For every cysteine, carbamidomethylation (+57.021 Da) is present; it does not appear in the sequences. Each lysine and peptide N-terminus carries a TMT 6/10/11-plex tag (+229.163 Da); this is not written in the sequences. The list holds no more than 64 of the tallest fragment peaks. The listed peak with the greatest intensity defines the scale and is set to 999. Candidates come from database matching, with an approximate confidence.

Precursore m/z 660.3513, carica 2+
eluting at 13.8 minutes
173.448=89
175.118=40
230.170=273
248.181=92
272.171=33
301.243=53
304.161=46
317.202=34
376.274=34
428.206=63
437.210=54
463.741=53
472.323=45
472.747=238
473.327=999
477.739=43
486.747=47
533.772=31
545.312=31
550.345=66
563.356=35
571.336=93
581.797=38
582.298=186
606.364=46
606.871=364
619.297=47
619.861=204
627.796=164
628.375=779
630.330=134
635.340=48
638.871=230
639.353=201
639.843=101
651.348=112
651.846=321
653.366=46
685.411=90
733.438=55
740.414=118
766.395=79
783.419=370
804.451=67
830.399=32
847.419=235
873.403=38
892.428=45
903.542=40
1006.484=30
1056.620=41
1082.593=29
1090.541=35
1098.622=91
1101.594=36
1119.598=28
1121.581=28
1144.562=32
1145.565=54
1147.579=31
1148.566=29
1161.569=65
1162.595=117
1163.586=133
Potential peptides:
1. SVESMERPR 90%
Chemical formula: C51[13C]4H95N16[15N]O18S; Monoisotopic mass: 1318.6866 Da; Share of listed intensity explained: 13%; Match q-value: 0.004; Observed mass: 1318.688 Da; Order taken from the database: V2-E3, S4-E6
Identified fragments: 175.12 is y1, 272.17 is y2, 317.20 is b1, 545.31 is b3, 892.43 is b6, 1145.57 is b8, 651.35 is prec-H2O++, 651.85 is prec-NH3++, 230.17 is intact tag

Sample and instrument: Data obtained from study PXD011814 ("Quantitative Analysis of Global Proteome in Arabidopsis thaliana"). This sample is of Arabidopsis thaliana origin. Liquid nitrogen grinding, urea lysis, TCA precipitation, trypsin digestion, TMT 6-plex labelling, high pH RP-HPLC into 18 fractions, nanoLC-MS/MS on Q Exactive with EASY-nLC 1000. Conditions of this sample: material: seedling. Digestion protease: trypsin. Spectra from Q Exactive, fragmentation method HCD.